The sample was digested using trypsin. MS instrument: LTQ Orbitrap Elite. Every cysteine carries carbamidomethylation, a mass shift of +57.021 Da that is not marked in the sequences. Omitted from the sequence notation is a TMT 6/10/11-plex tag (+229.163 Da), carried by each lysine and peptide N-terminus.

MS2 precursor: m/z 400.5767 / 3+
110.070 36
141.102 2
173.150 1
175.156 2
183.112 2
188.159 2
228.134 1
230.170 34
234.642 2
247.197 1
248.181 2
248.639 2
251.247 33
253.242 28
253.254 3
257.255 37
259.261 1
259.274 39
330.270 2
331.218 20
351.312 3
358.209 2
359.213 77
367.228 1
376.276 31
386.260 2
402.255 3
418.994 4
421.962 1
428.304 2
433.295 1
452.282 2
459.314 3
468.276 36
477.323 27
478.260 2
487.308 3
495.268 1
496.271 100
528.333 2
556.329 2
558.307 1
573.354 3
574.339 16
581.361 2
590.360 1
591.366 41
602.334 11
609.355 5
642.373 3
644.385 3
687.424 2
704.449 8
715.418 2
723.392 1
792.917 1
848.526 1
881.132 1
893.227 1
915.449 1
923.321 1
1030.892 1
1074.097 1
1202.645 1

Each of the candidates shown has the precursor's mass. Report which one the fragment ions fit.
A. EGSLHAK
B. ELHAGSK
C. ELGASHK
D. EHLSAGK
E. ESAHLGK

(D)

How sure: 0.98
Peaks accounted for:
* 496.271 = b2
* 359.213 = b1
* 591.366 = y4
* 468.276 = a2
* 110.070 = imm(H)
* 230.170 = tag ion
* 376.276 = y1
* 331.218 = a1
* 574.339 = y4-NH3
* 704.449 = y5
* 609.355 = b3
* 573.354 = y4-H2O
* 487.308 = y3-NH3
* 581.361 = a3
* 248.639 = b2++
* 478.260 = b2-H2O
* 687.424 = y5-NH3
* 433.295 = y2